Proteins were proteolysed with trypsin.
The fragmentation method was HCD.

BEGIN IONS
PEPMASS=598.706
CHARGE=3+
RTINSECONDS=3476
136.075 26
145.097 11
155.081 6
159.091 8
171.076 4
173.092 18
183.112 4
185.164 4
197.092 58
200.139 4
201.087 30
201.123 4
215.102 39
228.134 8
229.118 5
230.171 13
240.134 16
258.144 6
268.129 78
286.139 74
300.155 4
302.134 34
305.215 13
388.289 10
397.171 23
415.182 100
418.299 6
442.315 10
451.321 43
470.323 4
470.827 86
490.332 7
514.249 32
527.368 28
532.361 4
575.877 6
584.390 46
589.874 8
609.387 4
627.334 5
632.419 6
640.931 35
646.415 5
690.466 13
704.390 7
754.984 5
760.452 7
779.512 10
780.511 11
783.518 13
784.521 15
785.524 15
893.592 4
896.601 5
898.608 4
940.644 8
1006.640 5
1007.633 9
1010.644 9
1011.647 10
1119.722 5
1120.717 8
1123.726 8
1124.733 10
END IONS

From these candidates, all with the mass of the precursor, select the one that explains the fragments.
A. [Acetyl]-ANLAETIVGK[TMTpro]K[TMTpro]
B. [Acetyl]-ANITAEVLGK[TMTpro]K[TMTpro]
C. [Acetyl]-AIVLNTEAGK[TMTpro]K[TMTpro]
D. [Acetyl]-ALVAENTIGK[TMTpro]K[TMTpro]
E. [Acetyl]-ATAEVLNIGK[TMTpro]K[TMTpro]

The answer is E.

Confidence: high
Marked peaks: 145.097: internal TA-CO | 155.081: internal TA-H2O | 173.092: internal TA | 197.092: b(2)-H2O | 200.139: internal LN-CO | 201.087: internal AE | 201.123: internal EV-CO | 215.102: b(2) | 228.134: internal LN | 229.118: internal EV | 258.144: a(3) | 268.129: b(3)-H2O | 286.139: b(3) | 300.155: internal AEV | 302.134: internal TAE | 305.215: tag ion | 397.171: b(4)-H2O | 415.182: b(4) | 442.315: y(2) 2+ | 451.321: y(1) | 470.827: y(3) 2+ | 490.332: internal GK[TMTpro] | 514.249: b(5) | 527.368: y(4) 2+ | 575.877: y(5)-NH3 2+ | 584.390: y(5) 2+ | 627.334: b(6) | 632.419: y(6)-NH3 2+ | 640.931: y(6) 2+ | 690.466: y(7) 2+ | 754.984: y(8) 2+ | 940.644: y(3)